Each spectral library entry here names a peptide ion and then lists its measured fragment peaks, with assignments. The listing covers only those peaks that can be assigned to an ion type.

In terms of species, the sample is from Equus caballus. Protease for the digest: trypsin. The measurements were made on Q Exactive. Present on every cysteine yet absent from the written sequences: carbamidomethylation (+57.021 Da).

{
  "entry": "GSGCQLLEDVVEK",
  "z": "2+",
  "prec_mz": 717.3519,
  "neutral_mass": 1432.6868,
  "ms2": [[101.071, 561, "imm. Q"], [102.055, 141, "imm. E"], [117.066, 194, "a(2)+"], [127.050, 264, "b(2)-H2O+"], [129.102, 552, "y(1)-H2O+"], [130.086, 440, "y(1)-NH3+"], [133.043, 1000, "imm. C(cam)"], [145.061, 363, "b(2)+"], [147.113, 650, "y(1)+"], [184.072, 334, "b(3)-H2O+"], [258.145, 745, "y(2)-H2O+"], [276.156, 724, "y(2)+"], [305.091, 72, "int(SGC)"], [314.171, 133, "int(DVV)"], [334.118, 126, "a(4)+"], [344.103, 163, "b(4)-H2O+"], [344.145, 272, "int(EDV)"], [346.118, 227, "int(GCQ)"], [358.161, 494, "int(LED)"], [362.113, 126, "b(4)+"], [375.224, 651, "y(3)+"], [402.181, 146, "int(CQL)"], [443.214, 144, "int(EDVV)"], [457.229, 322, "int(LEDV)"], [459.202, 67, "int(GCQL)"], [471.245, 153, "int(LLED)"], [473.145, 81, "b(5)-NH3+"], [474.292, 369, "y(4)+"], [527.792, 65, "y(9)-H2O++"], [585.245, 74, "b(6)-H2O+"], [589.320, 350, "y(5)+"], [603.257, 74, "b(6)+"], [700.353, 92, "y(6)-H2O+"], [831.446, 866, "y(7)+"], [944.530, 467, "y(8)+"], [1054.575, 73, "y(9)-H2O+"], [1055.563, 236, "y(9)-NH3+"], [1072.591, 144, "y(9)+"]]
}
Conf.: very high, 99%